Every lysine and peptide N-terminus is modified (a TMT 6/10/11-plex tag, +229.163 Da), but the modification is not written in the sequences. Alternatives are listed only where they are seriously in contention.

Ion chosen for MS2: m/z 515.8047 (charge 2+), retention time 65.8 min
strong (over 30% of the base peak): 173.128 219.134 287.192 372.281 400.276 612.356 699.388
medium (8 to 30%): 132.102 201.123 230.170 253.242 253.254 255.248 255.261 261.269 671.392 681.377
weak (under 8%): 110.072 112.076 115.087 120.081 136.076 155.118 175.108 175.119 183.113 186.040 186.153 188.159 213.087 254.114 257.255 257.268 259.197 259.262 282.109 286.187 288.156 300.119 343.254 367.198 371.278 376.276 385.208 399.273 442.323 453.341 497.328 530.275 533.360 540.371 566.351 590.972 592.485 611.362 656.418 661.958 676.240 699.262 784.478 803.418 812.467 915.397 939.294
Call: GIPN(+0.98)SISI (confidence 99%)
Mods: deamidation on N4; Calculated monoisotopic mass: 1029.5909 Da; Cleavages seen: 7 of 7; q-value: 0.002; Residues whose order the peaks leave open: none
Fragment annotation:
  400.276 b2
  372.281 a2
  612.356 b4
  699.388 b5
  287.192 b1
  219.134 y2
  681.377 b5-H2O
  132.102 y1
  230.170 cleaved tag
  671.392 a5
  201.123 y2-H2O
  259.197 a1
  282.109 int(PN(+0.98)S-H2O)
  784.478 a6
  213.087 int(PN(+0.98))
  300.119 int(PN(+0.98)S)
  497.328 b3
  812.467 b6
  288.156 int(SIS)

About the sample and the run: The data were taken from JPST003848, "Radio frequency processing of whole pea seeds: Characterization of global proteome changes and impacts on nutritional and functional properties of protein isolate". The sample derives from Lathyrus oleraceus subsp. oleraceus. Conditions of this sample: material: seed protein isolate. Digestion was done with trypsin. The instrument used was Q Exactive.